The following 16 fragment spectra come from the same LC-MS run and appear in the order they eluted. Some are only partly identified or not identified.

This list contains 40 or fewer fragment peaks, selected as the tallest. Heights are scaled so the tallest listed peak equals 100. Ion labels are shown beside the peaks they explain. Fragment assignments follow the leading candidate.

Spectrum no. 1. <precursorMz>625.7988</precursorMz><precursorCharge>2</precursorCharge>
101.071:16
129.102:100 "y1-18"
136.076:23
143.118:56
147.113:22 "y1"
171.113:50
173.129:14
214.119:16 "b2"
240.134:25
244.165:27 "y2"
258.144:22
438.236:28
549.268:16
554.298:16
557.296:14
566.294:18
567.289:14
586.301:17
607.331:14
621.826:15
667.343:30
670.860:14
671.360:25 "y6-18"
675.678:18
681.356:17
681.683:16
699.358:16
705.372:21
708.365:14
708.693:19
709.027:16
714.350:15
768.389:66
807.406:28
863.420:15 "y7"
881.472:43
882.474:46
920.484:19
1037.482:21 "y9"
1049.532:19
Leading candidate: VNSSC[+71.0371]GC[+71.0371]TIPK, 0.90
Source protein: DUF1573 domain-containing protein (Celly_0580, F0RAM2)
Protein's organism: Cellulophaga lytica

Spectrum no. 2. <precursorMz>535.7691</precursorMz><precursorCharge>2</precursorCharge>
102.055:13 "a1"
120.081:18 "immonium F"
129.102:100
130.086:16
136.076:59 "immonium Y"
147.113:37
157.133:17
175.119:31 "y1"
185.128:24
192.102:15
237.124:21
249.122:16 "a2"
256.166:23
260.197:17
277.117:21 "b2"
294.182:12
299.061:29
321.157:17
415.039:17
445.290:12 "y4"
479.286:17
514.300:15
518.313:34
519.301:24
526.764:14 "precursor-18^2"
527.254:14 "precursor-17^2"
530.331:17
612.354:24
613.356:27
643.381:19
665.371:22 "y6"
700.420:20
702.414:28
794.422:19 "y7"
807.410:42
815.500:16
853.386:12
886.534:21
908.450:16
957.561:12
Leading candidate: EFEGYAAKR, 0.75; REFEGYAAK, 0.20

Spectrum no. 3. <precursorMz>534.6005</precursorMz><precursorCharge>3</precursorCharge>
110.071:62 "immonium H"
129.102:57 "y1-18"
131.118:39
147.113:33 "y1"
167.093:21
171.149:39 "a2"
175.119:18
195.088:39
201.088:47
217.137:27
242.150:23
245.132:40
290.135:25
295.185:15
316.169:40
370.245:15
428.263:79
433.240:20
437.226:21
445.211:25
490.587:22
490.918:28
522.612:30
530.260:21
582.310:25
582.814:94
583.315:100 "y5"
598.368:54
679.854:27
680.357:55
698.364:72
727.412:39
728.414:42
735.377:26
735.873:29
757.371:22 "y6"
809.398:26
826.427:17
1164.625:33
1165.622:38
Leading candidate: VVTEDTTVC[+71.0371]EHAVK, 0.60
Looks chimeric with: LQGHPTTHEGLPGVR/3 at m/z 533.62, with y1 175.119, b2 242.150, y4 428.263, y6 598.368, y7 727.412, b7 735.377

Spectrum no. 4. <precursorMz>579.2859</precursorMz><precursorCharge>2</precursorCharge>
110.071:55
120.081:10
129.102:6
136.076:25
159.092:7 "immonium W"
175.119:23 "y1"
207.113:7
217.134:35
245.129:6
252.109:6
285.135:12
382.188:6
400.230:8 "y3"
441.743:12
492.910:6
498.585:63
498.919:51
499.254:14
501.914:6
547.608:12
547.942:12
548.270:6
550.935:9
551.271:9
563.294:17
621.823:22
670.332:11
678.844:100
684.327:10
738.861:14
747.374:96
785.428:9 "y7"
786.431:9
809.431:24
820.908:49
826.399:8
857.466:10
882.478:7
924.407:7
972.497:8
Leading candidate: WDASGQIPQR, 0.90
Source protein: TonB-dependent receptor (Celly_3126, F0RDY8)
Protein's organism: Cellulophaga lytica

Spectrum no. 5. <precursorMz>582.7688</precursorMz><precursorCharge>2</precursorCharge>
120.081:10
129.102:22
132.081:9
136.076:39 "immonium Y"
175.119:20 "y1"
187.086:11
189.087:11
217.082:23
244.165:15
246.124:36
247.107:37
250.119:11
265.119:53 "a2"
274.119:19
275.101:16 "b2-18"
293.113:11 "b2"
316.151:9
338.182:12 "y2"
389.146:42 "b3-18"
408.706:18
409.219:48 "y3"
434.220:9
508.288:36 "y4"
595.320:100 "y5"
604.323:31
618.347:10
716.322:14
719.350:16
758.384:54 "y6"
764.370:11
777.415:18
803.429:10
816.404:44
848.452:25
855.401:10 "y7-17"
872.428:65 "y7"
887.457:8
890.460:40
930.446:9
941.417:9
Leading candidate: EYNYSVAYR, 0.99
Source protein: Isovaleryl-CoA dehydrogenase (Celly_0535, F0RA41)
Protein's organism: Cellulophaga lytica
Looks chimeric with: DNKGTEAVNPDGLMQR/3 at m/z 582.28, with y3 434.220, y5 604.323, b7 716.322, y6 719.350, y7 816.404, y8 930.446

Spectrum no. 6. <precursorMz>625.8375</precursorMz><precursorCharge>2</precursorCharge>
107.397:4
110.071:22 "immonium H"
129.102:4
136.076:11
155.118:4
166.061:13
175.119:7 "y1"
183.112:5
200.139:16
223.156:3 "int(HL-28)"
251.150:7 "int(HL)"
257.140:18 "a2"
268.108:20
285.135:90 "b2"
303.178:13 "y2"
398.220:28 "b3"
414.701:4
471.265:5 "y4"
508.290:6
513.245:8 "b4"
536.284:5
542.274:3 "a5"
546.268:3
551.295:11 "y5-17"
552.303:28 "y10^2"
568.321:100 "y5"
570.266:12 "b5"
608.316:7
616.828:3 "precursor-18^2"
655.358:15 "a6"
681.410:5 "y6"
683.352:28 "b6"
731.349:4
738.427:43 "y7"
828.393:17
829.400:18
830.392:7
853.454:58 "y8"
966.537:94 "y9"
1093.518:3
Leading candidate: FHLDGIPPAQR, 0.99
Source protein: Chaperone protein DnaK (dnaK, F0RAD4)
Protein's organism: Cellulophaga lytica

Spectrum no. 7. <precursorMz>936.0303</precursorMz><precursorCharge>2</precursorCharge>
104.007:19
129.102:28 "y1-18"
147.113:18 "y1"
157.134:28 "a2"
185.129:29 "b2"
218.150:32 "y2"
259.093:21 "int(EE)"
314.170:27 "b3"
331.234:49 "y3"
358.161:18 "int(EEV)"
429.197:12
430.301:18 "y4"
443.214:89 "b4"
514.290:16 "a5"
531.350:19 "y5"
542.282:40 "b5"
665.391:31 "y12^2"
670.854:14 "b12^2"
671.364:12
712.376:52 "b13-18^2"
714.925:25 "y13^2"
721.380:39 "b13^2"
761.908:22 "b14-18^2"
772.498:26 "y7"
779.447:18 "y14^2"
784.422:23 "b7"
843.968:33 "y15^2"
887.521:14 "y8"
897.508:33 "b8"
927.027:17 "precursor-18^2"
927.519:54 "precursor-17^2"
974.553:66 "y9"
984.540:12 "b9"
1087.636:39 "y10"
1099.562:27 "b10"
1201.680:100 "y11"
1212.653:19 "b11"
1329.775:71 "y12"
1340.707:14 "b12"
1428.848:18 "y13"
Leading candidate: AIEEVKNLSDLQTVLAK, 0.99
Source protein: Endothelin-converting enzyme 1 (Celly_1578, F0RA58)
Protein's organism: Cellulophaga lytica

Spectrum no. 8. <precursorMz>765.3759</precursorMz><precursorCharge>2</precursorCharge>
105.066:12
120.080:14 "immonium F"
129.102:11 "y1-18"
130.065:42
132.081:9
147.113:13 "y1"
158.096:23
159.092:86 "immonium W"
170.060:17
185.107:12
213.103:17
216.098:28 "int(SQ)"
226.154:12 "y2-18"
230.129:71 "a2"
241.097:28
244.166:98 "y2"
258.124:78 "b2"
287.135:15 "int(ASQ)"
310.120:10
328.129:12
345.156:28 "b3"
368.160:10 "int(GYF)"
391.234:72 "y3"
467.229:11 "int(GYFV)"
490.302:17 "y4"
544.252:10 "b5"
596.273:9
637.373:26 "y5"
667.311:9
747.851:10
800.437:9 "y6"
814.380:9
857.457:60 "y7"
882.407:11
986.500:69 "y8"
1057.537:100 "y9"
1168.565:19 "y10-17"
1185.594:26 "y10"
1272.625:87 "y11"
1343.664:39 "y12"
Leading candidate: WASQAEGYFVFPK, 0.99
Source protein: 8-amino-7-oxononanoate synthase (Celly_2722, F0RAH6)
Protein's organism: Cellulophaga lytica

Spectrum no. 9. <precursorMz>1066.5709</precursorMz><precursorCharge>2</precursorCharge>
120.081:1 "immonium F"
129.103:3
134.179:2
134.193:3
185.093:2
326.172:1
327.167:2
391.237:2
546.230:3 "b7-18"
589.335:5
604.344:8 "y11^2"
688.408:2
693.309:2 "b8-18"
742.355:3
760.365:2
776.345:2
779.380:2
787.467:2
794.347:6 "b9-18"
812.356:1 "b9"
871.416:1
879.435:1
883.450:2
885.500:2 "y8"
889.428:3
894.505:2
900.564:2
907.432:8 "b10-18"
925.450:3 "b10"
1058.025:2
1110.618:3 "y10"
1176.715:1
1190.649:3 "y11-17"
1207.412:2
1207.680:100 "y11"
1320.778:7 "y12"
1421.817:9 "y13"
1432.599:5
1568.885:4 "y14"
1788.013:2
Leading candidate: GASGGSFFTIPPQVQVEIAAR, 0.90
Source protein: C4-type zinc ribbon domain-containing protein (Celly_0593, F0RAN5)
Protein's organism: Cellulophaga lytica
Looks chimeric with: AATTPVEANTYLIVVPTPFK/2 at m/z 1066.58, with y3 391.237, y5 589.335, y6 688.408, y7 787.467

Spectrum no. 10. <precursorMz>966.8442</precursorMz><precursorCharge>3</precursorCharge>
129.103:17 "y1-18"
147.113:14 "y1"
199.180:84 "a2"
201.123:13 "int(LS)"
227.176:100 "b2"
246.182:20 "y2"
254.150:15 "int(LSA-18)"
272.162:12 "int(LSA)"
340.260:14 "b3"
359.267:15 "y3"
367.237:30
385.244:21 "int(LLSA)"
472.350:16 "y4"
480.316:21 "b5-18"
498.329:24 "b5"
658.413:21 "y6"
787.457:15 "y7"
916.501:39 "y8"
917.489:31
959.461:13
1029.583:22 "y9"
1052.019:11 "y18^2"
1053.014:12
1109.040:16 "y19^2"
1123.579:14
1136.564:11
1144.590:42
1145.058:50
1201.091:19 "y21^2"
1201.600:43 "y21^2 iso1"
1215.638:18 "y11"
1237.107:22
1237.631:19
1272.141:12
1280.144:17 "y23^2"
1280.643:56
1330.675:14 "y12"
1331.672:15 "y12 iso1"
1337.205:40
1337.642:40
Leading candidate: LLLSAIANWQSKNEDADIEEADLIVK, 0.99
Source protein: Large ribosomal subunit protein uL22 (rplV, F0REZ7)
Protein's organism: Cellulophaga lytica

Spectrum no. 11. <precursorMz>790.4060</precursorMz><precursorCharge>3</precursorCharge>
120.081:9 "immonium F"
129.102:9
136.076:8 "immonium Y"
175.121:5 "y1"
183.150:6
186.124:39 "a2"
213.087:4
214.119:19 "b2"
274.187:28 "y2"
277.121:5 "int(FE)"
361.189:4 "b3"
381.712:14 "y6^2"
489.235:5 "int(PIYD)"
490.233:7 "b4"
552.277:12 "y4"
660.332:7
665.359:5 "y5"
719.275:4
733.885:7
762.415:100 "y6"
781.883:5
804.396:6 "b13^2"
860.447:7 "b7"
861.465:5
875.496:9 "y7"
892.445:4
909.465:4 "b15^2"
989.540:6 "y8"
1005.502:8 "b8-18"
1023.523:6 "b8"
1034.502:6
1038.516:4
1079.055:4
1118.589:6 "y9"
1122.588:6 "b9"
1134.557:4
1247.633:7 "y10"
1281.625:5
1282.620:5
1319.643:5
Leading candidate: NVFELKEYVEENLPIYDVR, 0.99
Source protein: ATP-dependent 6-phosphofructokinase (pfkA, F0RIS0)
Protein's organism: Cellulophaga lytica

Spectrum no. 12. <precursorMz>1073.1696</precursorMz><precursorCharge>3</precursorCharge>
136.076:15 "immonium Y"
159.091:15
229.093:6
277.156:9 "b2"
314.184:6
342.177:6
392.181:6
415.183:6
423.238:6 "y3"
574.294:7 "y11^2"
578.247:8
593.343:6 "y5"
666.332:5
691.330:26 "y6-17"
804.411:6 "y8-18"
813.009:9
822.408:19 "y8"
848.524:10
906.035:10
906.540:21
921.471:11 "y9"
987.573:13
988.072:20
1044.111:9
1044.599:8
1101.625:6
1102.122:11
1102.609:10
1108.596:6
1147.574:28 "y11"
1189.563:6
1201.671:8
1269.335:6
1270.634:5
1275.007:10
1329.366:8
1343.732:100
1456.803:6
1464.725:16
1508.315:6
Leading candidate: IYVSATNPFTFTEYTGYDPEVGGDGIFTR, 0.60

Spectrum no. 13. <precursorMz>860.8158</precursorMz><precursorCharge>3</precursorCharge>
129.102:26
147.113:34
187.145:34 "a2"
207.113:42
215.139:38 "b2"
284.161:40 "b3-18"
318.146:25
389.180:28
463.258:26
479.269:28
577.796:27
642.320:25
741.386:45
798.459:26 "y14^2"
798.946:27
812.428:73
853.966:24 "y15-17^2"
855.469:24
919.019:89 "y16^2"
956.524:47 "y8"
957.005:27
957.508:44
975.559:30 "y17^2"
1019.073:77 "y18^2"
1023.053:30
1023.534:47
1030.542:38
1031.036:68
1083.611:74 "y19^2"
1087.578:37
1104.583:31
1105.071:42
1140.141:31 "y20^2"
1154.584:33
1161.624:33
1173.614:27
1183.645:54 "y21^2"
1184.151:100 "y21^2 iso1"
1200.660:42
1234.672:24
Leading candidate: ITSLESLLQQVIAIDPDRQTALR, 0.90

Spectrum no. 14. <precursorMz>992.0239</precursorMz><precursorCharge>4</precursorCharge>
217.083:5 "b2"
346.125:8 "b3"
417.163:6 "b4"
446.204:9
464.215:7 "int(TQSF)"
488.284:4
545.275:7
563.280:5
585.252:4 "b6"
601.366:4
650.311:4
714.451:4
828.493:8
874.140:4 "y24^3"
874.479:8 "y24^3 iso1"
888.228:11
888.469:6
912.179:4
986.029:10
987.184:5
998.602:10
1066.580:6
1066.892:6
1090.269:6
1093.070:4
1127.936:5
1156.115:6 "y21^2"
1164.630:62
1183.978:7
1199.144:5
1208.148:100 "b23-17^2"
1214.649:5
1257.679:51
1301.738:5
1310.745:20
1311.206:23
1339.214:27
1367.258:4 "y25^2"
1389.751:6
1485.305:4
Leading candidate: TDEAPALATQSFLPIVQAFTKTTGIEMETKDISLAAR, 0.60

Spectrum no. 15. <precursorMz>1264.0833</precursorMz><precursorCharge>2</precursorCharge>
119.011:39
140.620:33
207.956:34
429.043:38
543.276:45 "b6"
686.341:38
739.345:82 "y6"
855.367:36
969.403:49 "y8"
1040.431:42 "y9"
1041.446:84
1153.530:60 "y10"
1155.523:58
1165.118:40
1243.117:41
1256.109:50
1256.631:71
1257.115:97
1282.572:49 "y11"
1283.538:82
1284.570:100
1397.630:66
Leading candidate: VGVASEIETDMLELADDANEYSR, 0.90
Source protein: Ferredoxin (Celly_2486, F0RI22)
Protein's organism: Cellulophaga lytica

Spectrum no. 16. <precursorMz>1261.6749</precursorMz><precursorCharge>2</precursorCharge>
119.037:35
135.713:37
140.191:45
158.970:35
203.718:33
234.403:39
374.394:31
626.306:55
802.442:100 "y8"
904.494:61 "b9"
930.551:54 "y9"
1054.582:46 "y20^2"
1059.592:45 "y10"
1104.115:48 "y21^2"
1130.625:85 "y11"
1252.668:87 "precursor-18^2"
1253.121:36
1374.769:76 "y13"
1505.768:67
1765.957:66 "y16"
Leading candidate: DSLVGTALFLMLMAEKGGTVAELR, 0.90
Source protein: Phosphoglucosamine mutase (Celly_2816, F0RBI3)
Protein's organism: Cellulophaga lytica

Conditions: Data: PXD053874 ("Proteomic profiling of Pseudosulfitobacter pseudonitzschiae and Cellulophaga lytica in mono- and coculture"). The study covers Cellulophaga lytica and Pseudosulfitobacter pseudonitzschiae. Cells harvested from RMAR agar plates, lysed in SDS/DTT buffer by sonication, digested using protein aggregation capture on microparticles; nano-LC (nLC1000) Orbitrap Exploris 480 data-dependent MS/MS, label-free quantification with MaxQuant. Conditions of this sample: material: cells from agar colonies; medium: RMAR agar (1.2% agar). Cleaved with trypsin. Fragmentation was carried out by HCD, with Orbitrap Exploris 480 as the instrument.